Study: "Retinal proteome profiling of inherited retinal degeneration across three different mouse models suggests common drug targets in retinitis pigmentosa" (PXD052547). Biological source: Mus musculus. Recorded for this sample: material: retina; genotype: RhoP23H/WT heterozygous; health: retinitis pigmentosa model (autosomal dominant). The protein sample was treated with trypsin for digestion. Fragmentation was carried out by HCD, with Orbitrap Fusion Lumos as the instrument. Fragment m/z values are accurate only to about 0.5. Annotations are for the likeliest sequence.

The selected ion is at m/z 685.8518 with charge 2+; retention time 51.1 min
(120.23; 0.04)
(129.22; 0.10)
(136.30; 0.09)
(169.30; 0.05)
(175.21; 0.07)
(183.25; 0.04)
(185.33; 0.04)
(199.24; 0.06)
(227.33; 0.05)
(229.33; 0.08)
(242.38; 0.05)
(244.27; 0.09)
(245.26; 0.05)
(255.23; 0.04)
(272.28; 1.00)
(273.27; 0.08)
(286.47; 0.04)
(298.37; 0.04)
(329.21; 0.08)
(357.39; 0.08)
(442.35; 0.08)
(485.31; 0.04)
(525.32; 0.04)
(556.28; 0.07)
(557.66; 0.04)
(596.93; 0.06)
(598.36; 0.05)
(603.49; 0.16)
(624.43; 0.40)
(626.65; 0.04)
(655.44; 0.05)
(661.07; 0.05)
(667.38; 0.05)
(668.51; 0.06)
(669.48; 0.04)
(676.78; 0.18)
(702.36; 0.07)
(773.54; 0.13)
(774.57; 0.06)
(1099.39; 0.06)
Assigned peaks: 175.21 y1 +R | 603.49 y5 | 702.36 y6 +V | 773.54 y7 +A | 229.33 b2 +LN[Deamidated] | 357.39 b4 +AG | 598.36 b6 +LQ | 255.23 y2-NH3 | 329.21 a4 | 272.28 y2 or a3 | 676.78 prec-H2O 2+ | 774.57 y7 isotope
Interpretation: LN[Deamidated]AGLQAVSEDPR (98%)
Mods: deamidation on N2; Molecular formula: C57H95N17O22; Intensity explained: 51%; Bond coverage: 6 of 12; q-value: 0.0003; Observed mass: 1369.689 Da